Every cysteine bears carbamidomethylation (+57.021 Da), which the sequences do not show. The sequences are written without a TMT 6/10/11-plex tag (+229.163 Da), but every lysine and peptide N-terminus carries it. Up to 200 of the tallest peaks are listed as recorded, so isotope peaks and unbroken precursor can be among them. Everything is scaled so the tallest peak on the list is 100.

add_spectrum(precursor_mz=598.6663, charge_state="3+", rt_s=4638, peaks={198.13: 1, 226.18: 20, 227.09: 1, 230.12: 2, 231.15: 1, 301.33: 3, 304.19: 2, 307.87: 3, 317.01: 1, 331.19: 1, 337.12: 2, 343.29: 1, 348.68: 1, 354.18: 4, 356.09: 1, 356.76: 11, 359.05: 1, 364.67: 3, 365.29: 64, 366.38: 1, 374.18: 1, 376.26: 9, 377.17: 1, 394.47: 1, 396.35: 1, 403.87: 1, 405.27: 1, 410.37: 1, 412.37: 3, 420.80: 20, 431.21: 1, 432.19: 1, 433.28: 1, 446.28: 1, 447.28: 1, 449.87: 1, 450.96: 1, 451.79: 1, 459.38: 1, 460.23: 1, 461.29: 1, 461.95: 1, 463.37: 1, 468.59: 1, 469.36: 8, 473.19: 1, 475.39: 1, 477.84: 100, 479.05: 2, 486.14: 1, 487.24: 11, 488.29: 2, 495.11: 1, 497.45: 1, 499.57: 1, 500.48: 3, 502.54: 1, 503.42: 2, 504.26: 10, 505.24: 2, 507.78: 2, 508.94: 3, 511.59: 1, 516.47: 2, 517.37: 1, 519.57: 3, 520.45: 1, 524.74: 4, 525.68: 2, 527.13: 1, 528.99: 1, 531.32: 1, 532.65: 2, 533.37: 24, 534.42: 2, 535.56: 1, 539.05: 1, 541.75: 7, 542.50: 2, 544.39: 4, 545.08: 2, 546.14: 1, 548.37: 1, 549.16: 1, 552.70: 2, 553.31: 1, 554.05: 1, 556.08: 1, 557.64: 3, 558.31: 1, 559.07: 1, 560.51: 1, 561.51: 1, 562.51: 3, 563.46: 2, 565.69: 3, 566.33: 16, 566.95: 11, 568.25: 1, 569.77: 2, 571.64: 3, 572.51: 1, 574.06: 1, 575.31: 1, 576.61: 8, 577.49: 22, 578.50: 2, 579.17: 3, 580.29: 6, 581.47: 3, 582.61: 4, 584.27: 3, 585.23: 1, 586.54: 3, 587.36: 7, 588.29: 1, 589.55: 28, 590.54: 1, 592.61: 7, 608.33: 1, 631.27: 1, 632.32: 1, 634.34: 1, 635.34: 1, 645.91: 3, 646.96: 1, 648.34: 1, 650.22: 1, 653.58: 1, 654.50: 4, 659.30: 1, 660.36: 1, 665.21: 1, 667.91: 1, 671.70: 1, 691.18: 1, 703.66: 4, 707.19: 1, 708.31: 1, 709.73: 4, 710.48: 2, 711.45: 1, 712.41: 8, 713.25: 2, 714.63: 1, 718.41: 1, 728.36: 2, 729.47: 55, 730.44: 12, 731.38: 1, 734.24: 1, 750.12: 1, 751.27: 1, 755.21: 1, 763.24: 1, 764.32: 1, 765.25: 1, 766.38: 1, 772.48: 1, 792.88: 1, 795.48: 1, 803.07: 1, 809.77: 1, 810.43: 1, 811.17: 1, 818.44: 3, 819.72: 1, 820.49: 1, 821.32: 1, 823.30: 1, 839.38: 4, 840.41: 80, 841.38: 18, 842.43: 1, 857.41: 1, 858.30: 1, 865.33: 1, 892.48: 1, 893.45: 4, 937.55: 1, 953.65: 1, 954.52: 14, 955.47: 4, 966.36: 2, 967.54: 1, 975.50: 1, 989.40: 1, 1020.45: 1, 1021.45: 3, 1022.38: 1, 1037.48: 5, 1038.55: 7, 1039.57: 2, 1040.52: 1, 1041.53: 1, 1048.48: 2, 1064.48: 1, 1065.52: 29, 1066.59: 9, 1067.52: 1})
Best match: EQPQQPQPQQK, probability 99%
Calculated mass: 1792.9837 Da | Intensity explained: 57% | Bonds covered: 7 of 10 | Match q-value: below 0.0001 | Taxon: Rattus norvegicus | Observed mass: 1792.977 Da | Stretches of unproven order: E1-Q2, P6-Q7, P8-Q9
Ions assigned: 477.84 -> y6²⁺, 840.41 -> b5, 365.29 -> y4²⁺, 729.47 -> y4, 1065.52 -> b7, 533.37 -> b7²⁺, 420.80 -> b5²⁺, 841.38 -> b5 isotope, 566.33 -> b3-H2O, 954.52 -> y6, 730.44 -> y4 isotope, 487.24 -> b2, 504.26 -> y2, 1066.59 -> b7 isotope, 376.26 -> y1, 541.75 -> y7²⁺, 654.50 -> y9²⁺, 955.47 -> y6 isotope, 584.27 -> b3, 488.29 -> b2 isotope, 505.24 -> y2 isotope, 377.17 -> y1 isotope, 585.23 -> b3 isotope

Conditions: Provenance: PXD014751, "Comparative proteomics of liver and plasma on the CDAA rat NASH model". Species of origin: Rattus norvegicus. Cleaved with trypsin. The mass spectrometer used was Orbitrap Fusion Lumos, with CID as the fragmentation method. Fragment m/z values are accurate only to about 0.5.